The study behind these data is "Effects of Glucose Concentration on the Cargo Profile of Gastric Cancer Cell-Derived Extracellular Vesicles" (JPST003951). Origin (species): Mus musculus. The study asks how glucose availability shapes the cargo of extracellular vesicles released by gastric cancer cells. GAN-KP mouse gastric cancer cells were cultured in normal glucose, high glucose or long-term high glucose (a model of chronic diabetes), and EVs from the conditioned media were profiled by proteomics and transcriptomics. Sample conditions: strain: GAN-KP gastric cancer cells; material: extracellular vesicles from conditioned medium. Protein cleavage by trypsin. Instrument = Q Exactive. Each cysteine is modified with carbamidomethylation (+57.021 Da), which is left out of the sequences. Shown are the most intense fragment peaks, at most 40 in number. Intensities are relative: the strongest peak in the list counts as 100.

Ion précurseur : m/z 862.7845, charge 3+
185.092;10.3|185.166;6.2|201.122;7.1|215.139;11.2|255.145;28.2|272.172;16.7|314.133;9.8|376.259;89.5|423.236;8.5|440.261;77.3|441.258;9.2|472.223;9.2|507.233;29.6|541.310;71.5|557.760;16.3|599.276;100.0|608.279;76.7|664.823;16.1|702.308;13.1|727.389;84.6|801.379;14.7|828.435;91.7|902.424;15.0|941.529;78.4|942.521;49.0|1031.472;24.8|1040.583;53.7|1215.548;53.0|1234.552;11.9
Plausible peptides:
#1 SIPPYNTEVTETTIVITWTPAPR: 0.90
PTMs: none
Elemental formula: C118H184N28O37
Calculated mass: 2585.3377 Da
Matched intensity: 51%
Bonds covered: 9 of 22
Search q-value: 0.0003
Protein: Fibronectin (Fn1, P11276)
Protein positions: 1089-1111
Measured neutral mass: 2585.332 Da
Order not shown by the fragments: S1-I2, P3-E8, V9-I14, P20-A21, P22-R23
Matched peaks: b2 201.122 | int TI 215.139 | y2-NH3 255.145 | y2 272.172 | y4-NH3 423.236 | y4 440.261 | y5 541.310 | int PPYNTE 702.308 | y6 727.389 | y7 828.435 | b8 902.424 | y8 941.529 | y9 1040.583